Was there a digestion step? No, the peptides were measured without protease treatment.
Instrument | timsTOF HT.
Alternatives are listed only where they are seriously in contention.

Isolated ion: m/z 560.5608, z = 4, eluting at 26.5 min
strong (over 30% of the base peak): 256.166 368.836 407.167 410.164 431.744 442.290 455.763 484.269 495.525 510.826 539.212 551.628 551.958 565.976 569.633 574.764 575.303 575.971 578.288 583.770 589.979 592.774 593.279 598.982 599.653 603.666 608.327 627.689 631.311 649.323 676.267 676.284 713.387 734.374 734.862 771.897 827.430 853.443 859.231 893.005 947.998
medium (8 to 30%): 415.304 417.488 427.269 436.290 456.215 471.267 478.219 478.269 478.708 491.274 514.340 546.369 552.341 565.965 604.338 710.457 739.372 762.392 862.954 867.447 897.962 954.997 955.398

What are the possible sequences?
[+42.0106]-THEEHHAAKTLGIGKAIAVLT
Assignment confidence: 0.99

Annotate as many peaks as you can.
{"256.166": "internal-AIA", "407.167": "b6 2+", "410.164": "b3", "539.212": "b4", "551.628": "b15 3+", "551.958": "b15 3+ M+1", "575.303": "b16 3+", "583.770": "b10-H2O 2+", "592.774": "b10 2+", "593.279": "b10 2+ M+1", "649.323": "b11 2+", "676.267": "b5", "734.374": "b13 2+", "853.443": "b16-H2O 2+", "955.398": "b8"}